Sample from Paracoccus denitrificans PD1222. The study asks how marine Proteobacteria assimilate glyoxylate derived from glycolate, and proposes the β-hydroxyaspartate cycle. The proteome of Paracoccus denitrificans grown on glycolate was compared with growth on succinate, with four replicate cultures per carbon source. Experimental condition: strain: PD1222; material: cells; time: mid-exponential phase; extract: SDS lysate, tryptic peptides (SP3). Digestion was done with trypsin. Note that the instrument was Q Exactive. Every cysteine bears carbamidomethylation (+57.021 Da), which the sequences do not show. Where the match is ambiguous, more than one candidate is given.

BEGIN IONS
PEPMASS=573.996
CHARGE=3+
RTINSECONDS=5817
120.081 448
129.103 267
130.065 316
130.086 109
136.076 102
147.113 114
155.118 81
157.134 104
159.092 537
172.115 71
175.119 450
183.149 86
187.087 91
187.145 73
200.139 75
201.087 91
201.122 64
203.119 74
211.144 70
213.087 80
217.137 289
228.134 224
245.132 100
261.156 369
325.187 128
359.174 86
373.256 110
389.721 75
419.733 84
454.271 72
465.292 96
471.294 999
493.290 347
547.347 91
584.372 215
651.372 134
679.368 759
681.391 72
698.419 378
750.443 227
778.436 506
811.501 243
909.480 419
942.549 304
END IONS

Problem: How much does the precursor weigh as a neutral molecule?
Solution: 1718.966 Da, found by subtracting 1.00728 from the m/z and multiplying the difference by 3.

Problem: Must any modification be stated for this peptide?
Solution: Modifications to report: none.

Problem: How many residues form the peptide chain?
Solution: Residue count: 15.

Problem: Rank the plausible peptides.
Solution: ARPPAWVMINLPLNK
ID confidence: 99%

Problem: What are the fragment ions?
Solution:
129.103 y1-H2O
130.086 y1-NH3
147.113 y1
159.092 immonium W
183.149 int. LP-CO
200.139 int. IN-CO
203.119 b4-NH3^2
211.144 int. LP
217.137 int. MI-CO
228.134 int. IN
245.132 int. MI
261.156 y2
325.187 int. NLP
359.174 int. MIN
389.721 b7^2
454.271 y4-NH3
465.292 a5
471.294 y4
493.290 b5
584.372 y5
651.372 a6
679.368 b6
681.391 y6-NH3
698.419 y6
750.443 a7
778.436 b7
811.501 y7
909.480 b8
942.549 y8

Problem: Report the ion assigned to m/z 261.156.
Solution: m/z 261.156 is due to y2, that is, the last 2 residues (NK), charge 1+.

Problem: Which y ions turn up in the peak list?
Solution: y1, y2, y4, y5, y6, y7 and y8.

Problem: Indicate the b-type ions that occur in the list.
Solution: b5, b6, b7 and b8.

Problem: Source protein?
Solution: Probable nicotinate-nucleotide adenylyltransferase (nadD, A1B1M9), residues 172 to 186.